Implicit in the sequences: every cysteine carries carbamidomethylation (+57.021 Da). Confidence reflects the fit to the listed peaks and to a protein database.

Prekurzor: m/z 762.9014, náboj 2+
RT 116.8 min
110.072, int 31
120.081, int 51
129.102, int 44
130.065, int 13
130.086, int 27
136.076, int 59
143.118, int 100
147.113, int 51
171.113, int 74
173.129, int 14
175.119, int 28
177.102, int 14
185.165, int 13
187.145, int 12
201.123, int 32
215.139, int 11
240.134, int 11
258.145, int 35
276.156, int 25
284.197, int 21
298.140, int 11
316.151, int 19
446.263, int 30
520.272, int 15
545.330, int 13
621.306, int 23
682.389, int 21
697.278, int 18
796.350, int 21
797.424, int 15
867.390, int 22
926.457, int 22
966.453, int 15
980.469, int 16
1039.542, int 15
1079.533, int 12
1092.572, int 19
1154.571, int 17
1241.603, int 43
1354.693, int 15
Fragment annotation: 147.113 -> y1; 276.156 -> y2; 446.263 -> y4; 545.330 -> y5; 682.389 -> y6; 797.424 -> y7; 926.457 -> y8; 1039.542 -> y9; 520.272 -> y9^2; 1154.571 -> y10; 1241.603 -> y11; 621.306 -> y11^2; 1354.693 -> y12; 171.113 -> b2; 284.197 -> b3; 980.469 -> b9; 1079.533 -> b10; 129.102 -> y1-H2O; 130.086 -> y1-NH3; 258.145 -> y2-H2O; 143.118 -> a2; 173.129 -> int. IS-CO; 201.123 -> int. IS; 298.140 -> int. ISD-H2O; 316.151 -> int. ISD; 110.072 -> imm(H)
ID: GIISDLEDHVAVEK [confident]
PTMs: none; Chemical formula: C66H109N17O24; Monoisotopic mass: 1523.7831 Da; Precursor mass error: +3.3 ppm; Intensity explained: 71%; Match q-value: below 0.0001; From protein: protein-synthesizing GTPase (tufm-2, G5EDF5); Organism: Caenorhabditis elegans; Residues whose order the peaks leave open: G1-I2, A11-V12

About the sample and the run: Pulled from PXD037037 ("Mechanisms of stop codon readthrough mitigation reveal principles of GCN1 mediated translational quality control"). The study covers Caenorhabditis elegans and Homo sapiens. Protease: trypsin. Acquisition: HCD on Q Exactive HF.